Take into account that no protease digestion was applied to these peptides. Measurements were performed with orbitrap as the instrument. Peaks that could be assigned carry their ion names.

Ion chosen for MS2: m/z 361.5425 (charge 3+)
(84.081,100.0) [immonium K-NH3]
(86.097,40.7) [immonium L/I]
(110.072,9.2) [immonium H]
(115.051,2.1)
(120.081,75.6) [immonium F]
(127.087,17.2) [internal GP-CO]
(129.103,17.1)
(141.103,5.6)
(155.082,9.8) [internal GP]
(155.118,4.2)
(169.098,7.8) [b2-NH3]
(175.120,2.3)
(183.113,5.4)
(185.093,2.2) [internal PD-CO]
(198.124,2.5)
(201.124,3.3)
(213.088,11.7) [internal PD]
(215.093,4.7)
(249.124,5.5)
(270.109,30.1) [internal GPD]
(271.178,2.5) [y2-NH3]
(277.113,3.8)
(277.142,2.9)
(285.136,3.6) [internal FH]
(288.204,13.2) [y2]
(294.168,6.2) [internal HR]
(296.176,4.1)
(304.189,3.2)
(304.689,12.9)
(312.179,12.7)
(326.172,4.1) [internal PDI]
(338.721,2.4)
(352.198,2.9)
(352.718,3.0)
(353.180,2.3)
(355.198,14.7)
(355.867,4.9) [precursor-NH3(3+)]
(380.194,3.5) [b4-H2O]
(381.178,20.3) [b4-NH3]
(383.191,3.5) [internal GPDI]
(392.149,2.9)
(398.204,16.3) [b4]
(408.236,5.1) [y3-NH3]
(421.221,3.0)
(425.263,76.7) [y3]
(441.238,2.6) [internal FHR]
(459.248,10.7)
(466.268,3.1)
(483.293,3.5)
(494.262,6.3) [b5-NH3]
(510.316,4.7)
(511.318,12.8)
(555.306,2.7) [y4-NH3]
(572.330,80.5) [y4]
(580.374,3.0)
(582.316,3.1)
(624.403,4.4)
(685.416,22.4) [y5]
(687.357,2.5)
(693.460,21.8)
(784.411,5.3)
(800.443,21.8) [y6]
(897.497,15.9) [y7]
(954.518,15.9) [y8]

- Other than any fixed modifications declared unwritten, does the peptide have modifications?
  None.

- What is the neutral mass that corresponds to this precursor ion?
  With 1.00728 as the proton mass, (m/z − 1.00728) × 3 = 1081.606 Da.

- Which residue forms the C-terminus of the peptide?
  Leucine or isoleucine, L/I.

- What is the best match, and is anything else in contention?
  KGPDIFHRL - very high

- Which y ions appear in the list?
  y2, y3, y4, y5, y6, y7 and y8.